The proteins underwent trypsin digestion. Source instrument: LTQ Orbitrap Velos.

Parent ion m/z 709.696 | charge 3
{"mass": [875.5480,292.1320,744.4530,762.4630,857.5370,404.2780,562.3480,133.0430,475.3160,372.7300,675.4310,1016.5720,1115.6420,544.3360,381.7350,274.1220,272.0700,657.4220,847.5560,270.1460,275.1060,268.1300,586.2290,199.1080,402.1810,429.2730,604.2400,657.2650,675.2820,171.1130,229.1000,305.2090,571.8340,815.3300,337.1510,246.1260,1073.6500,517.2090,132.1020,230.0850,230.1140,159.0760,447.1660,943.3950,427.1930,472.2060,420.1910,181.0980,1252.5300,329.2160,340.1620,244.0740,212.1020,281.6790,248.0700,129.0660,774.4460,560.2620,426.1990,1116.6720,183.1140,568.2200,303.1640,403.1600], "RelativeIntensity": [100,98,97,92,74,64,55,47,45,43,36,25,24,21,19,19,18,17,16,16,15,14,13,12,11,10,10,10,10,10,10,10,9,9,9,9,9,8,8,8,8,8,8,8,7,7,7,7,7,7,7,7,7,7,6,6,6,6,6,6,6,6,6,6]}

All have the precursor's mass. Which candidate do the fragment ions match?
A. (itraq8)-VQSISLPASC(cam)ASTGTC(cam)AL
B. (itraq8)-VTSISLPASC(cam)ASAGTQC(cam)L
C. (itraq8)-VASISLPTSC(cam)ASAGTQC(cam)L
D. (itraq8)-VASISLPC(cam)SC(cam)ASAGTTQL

C, sequence (itraq8)-VASISLPTSC(cam)ASAGTQC(cam)L. How many b and y ions match? 2 for A, 5 for B, 11 for C and 8 for D.

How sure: 0.99
Assignments:
| m/z | ion |
|---|---|
| 132.1020 | y1 |
| 292.1320 | y2 |
| 420.1910 | y3 |
| 1252.5300 | y12 |
| 404.2780 | b1 |
| 475.3160 | b2 |
| 562.3480 | b3 |
| 675.4310 | b4 |
| 762.4630 | b5 |
| 875.5480 | b6 |
| 1073.6500 | b8 |
| 274.1220 | y2-H2O |
| 402.1810 | y3-H2O |
| 403.1600 | y3-NH3 |
| 544.3360 | b3-H2O |
| 657.4220 | b4-H2O |
| 744.4530 | b5-H2O |
| 857.5370 | b6-H2O |
| 847.5560 | a6 |
| 129.0660 | internal-AG |
| 159.0760 | internal-AS |
| 171.1130 | internal-PT-CO |
| 181.0980 | internal-PT-H2O |
| 199.1080 | internal-PT |
| 212.1020 | internal-TQ-H2O |
| 230.1140 | internal-TQ |
| 248.0700 | internal-SC(cam) |
| 447.1660 | internal-GTQC(cam) |
| 517.2090 | internal-PTSC(cam)A |
| 604.2400 | internal-PTSC(cam)AS |
| 133.0430 | imm C(cam) |
| 305.2090 | tag ion |